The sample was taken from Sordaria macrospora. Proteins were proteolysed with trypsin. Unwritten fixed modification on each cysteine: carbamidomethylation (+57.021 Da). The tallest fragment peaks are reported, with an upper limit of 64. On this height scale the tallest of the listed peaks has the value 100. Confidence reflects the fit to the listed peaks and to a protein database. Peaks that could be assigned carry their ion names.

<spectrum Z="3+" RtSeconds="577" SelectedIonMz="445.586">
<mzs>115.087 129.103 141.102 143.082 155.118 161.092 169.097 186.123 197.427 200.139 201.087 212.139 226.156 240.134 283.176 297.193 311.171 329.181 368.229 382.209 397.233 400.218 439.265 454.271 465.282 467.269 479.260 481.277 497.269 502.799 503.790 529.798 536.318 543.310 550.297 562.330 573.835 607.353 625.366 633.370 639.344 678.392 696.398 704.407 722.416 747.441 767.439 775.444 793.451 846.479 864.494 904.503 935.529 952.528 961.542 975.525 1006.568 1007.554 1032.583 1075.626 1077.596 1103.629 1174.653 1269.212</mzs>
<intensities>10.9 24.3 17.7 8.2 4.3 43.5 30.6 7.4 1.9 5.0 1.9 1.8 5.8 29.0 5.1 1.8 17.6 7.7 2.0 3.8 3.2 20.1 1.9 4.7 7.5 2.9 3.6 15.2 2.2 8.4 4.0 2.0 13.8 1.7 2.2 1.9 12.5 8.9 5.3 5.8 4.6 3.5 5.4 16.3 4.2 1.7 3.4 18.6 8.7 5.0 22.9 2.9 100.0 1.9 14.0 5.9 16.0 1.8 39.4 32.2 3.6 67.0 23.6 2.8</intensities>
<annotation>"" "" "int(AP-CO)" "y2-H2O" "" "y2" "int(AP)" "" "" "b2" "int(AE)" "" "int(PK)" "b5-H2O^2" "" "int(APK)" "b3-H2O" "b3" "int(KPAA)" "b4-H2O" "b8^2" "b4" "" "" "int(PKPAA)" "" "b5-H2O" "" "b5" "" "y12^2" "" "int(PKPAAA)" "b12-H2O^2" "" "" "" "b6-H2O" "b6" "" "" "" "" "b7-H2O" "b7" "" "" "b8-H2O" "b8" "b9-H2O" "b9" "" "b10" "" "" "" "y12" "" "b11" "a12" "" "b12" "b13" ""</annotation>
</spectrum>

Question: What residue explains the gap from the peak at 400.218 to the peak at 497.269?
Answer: The match is proline (P): gap 97.051, residue mass 97.053.

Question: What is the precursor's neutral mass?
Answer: From (m/z − 1.00728) × 3 we get 1333.736 Da.

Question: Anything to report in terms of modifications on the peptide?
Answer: Nope.

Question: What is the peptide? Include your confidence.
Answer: KAEAPKPAAAPAAAA - 0.99